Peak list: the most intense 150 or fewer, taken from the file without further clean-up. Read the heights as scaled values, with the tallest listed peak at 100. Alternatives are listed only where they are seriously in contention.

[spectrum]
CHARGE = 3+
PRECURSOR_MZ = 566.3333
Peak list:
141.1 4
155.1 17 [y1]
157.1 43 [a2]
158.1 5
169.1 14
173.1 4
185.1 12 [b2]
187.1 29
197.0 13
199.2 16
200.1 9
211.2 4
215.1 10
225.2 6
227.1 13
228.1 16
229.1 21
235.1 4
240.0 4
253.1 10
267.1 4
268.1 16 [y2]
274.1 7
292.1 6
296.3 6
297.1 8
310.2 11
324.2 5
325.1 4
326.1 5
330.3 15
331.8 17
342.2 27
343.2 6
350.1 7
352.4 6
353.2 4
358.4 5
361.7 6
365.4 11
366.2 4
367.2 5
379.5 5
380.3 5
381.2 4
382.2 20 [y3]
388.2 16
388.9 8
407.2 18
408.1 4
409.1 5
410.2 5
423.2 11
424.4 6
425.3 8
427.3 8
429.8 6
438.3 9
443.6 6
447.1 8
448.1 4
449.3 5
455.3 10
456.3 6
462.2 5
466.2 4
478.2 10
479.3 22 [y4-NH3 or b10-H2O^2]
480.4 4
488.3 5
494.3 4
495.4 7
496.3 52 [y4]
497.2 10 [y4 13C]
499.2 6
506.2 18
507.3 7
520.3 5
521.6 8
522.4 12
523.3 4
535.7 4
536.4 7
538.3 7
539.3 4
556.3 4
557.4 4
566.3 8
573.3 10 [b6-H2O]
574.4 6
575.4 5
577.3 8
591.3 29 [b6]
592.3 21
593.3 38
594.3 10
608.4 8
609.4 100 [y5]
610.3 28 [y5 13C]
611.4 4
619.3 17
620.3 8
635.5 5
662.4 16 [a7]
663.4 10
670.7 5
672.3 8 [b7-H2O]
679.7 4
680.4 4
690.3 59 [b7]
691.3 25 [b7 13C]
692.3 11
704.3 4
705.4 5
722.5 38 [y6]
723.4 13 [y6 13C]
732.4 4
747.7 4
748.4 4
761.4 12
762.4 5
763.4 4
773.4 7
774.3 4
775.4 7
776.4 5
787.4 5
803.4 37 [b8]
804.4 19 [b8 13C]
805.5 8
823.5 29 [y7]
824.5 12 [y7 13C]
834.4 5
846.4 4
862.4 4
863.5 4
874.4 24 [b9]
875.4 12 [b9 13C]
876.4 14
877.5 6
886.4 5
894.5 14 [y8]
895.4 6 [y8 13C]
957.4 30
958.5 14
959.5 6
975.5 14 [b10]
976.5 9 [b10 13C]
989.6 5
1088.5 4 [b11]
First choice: AIGPHDVLATLLNNLK[Label:13C(6)15N(2)], 99%
Modifications: a heavy SILAC label on K16 | Theoretical neutral mass: 1695.9763 Da | Precursor mass error: +1.0 ppm | Explained intensity: 42% | Bonds covered: 11 of 15 | Protein match: Splicing factor 3B subunit 1 (SF3B1, O75533) | Species: Homo sapiens | Measured neutral mass: 1695.978 Da | Order not shown by the fragments: A1-I2, G3-D6

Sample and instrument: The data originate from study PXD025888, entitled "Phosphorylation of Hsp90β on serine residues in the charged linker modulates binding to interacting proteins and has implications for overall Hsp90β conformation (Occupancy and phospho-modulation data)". The sample analysed here came from Homo sapiens. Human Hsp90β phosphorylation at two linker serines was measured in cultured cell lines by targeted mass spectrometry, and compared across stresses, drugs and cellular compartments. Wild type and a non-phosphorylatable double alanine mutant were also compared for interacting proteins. Instrument of acquisition: Orbitrap Fusion. Fragment tolerance: 0.5 m/z.